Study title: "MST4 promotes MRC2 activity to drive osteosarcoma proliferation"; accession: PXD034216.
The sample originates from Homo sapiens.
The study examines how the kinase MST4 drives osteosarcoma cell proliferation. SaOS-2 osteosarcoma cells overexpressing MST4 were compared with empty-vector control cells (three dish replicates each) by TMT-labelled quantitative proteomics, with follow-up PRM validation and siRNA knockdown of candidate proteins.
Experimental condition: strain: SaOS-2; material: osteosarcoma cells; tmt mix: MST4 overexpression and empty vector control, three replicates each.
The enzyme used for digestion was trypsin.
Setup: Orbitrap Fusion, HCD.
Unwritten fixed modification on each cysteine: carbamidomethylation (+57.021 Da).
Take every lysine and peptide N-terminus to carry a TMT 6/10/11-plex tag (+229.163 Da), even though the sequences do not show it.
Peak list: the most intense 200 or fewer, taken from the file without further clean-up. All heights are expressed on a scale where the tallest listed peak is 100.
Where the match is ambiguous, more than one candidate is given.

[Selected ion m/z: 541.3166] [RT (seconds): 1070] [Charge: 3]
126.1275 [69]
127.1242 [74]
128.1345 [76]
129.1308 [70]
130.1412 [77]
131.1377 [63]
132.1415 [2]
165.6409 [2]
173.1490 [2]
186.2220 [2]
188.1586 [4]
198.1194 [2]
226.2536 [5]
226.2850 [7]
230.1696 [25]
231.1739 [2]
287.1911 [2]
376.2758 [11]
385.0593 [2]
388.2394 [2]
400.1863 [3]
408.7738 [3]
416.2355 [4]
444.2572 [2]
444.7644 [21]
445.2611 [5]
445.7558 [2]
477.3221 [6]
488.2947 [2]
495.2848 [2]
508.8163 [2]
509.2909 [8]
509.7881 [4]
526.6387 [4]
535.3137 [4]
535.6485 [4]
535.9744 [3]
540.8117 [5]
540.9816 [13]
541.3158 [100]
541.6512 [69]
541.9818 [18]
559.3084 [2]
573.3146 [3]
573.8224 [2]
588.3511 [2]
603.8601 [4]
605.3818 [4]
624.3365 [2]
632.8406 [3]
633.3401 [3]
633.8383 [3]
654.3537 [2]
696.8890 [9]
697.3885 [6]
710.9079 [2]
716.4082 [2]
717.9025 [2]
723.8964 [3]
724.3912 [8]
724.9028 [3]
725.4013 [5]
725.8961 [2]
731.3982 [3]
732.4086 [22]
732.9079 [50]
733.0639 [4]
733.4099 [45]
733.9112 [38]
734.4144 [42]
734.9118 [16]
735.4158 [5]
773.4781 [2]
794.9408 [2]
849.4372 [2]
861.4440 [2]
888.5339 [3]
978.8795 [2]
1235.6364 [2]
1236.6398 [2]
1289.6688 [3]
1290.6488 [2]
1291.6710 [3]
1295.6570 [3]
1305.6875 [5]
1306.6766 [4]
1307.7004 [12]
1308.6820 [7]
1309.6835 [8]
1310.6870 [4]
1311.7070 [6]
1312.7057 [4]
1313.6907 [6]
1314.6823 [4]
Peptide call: GEKDEQTK
Confidence: almost certain, 99%
Molecular formula: C61[13C]12H123N14[15N]3O23 | Precursor error: -0.7 ppm | Matched intensity: 62%
Fragment assignments:
126.13 → tag reporter
127.12 → tag reporter
128.13 → tag reporter
129.13 → tag reporter
130.14 → tag reporter
131.14 → tag reporter
132.14 → tag reporter 13C
230.17 → tag ion
231.17 → tag ion 13C
287.19 → b1
376.28 → y1
388.24 → a2
416.24 → b2
444.76 → b4^2+
477.32 → y2
509.29 → b5^2+
509.79 → b5^2+ 13C
535.31 → p-18^3+
535.65 → p-18^3+ 13C
541.32 → p^3+
541.65 → p^3+ 13C
541.98 → p^3+ 13C2
573.31 → b6^2+
588.35 → y3-17
603.86 → y6^2+
605.38 → y3
716.41 → y4-18
888.53 → b4